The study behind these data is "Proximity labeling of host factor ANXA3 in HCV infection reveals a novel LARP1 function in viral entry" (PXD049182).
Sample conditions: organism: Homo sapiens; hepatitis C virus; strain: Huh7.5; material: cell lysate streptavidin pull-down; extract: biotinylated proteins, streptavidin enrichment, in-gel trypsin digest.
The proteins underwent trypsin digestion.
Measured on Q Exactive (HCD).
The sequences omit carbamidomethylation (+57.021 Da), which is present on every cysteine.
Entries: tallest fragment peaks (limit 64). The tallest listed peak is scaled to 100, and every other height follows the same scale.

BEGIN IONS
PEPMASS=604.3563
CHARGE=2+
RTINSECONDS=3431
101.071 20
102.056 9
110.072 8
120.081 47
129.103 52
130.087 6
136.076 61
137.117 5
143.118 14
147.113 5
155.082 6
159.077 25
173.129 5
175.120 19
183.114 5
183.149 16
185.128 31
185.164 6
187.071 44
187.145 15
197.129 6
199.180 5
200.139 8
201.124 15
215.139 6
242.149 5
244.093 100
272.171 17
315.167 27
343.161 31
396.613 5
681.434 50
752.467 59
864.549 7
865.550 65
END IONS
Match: DAGVIAGLNVLR[Label:13C(6)15N(4)]
Confidence in the match: high
Alternative assignments: none in contention
Mods: a heavy SILAC label on R12; Chemical formula: C46[13C]6H92N12[15N]4O16; Bond coverage: 6 of 11; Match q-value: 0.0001
Fragment matches: 159.077 a2+ | 185.128 y1+ | 187.071 b2+ | 242.149 int. IAG | 244.093 b3+ | 315.167 a4+ | 343.161 b4+ | 681.434 y6+ | 752.467 y7+ | 865.550 y8+